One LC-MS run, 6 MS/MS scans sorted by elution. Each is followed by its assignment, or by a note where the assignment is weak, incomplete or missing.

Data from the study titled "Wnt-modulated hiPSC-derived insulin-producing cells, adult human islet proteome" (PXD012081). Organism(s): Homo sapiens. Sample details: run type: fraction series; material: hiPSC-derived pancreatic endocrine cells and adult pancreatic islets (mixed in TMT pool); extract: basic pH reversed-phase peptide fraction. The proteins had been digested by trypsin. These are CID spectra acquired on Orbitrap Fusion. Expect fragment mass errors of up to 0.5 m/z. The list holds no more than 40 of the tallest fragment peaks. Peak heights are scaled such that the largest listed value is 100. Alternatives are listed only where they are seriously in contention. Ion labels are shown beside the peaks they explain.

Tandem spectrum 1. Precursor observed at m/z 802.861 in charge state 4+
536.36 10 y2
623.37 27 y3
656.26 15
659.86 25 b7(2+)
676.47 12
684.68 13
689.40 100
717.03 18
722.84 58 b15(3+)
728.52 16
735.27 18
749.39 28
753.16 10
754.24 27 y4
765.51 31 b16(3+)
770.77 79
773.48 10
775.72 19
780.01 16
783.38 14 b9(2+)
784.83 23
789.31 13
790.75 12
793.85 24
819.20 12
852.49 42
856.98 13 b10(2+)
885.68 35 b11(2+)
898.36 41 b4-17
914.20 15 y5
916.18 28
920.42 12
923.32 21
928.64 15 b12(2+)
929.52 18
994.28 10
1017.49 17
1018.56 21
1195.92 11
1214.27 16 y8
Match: (tmt)-K(tmt)C(cam)APNC(cam)ESC(cam)FGSHGDQC(cam)MSC(cam)K(tmt) selected as M+1 (very strong, 99%)
Molecular formula: C120[13C]12H210N35[15N]3O42S6
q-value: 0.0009
From protein: Proprotein convertase subtilisin/kexin type 5 (PCSK5, Q92824)
Species: Homo sapiens
Measured neutral mass: 3207.415 Da (M+1 peak)

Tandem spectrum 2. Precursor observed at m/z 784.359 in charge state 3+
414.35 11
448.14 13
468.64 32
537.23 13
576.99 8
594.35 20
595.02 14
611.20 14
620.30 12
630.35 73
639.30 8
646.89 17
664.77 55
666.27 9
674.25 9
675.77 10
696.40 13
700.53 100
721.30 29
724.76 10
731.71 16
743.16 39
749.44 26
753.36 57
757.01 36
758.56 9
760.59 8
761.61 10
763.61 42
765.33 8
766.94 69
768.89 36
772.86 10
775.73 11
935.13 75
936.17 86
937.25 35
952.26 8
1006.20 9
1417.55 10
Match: not identified
Measured neutral mass: 2350.055 Da

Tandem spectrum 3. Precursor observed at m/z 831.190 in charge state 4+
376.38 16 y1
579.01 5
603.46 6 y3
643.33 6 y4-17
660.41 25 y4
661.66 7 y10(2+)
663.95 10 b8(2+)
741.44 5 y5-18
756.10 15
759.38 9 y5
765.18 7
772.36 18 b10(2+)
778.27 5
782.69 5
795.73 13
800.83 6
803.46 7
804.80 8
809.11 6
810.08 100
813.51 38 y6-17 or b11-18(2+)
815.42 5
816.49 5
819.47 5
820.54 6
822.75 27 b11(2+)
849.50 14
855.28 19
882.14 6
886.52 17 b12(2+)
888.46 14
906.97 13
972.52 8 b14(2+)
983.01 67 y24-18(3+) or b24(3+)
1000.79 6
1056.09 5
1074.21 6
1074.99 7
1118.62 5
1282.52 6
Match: (tmt)-QK(tmt)PMNVGLSETQN(deam)GGM(ox)SQEAVGNIK(tmt) (strong, 85%); (tmt)-QK(tmt)PMN(deam)VGLSETQNGGM(ox)SQEAVGNIK(tmt) (very weak, 5%)
Molecular formula: C131[13C]12H240N35[15N]3O47S2
From protein: ATP-dependent RNA helicase DDX18 (DDX18, Q9NVP1)
Species: Homo sapiens
Measured neutral mass: 3320.731 Da

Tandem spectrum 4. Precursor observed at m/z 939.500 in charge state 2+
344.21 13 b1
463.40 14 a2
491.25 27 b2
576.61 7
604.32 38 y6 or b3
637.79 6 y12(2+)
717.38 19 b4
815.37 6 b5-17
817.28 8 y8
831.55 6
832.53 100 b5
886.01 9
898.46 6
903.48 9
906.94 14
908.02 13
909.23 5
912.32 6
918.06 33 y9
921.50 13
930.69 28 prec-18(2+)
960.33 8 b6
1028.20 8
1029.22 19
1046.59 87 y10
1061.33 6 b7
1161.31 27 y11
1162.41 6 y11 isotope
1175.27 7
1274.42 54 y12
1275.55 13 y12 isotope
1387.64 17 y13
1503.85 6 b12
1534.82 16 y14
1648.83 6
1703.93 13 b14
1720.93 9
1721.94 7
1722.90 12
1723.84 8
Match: (tmt)-NFILDQTNVSAAAQ(deam)R (weak, 50%); (tmt)-NFILDQTN(deam)VSAAAQR (weak, 40%)
From protein: Heterogeneous nuclear ribonucleoprotein U (HNRNPU, Q00839)
Species: Homo sapiens
Measured neutral mass: 1876.985 Da

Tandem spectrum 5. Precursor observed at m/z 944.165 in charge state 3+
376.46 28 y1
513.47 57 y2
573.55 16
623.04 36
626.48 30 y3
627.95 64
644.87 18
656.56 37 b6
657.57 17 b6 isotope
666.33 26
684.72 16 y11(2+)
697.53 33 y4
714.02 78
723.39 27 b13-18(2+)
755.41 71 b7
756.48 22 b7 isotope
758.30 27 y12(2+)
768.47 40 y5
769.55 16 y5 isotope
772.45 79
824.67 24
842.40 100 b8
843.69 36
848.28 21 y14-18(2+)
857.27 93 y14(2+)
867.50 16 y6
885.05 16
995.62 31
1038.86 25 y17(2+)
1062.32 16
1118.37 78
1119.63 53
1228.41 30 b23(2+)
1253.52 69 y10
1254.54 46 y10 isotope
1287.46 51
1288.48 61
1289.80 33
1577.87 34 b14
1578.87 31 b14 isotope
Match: (tmt)-GGPGSAVSP(ox)YPTFNPSSDVAALHK(tmt) (moderate, 70%)
Measured neutral mass: 2829.473 Da

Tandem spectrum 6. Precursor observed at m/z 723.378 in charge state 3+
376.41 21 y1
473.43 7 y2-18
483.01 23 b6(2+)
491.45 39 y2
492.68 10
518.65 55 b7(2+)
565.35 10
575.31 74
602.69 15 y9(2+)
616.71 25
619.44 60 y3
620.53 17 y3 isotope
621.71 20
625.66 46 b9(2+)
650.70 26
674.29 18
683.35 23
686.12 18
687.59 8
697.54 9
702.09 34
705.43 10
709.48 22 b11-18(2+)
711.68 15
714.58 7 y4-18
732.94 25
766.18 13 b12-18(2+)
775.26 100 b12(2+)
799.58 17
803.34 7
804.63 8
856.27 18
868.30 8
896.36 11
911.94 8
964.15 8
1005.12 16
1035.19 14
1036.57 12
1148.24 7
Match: (tmt)-QQEM(ox)MAALTDAIQDK(tmt) selected as M+1 (weak, 50%); (tmt)-QQEMM(ox)AALTDAIQDK(tmt) selected as M+1 (weak, 45%)
From protein: Stalled ribosome sensor GCN1 (GCN1, Q92616)
Species: Homo sapiens
Measured neutral mass: 2167.112 Da (M+1 peak)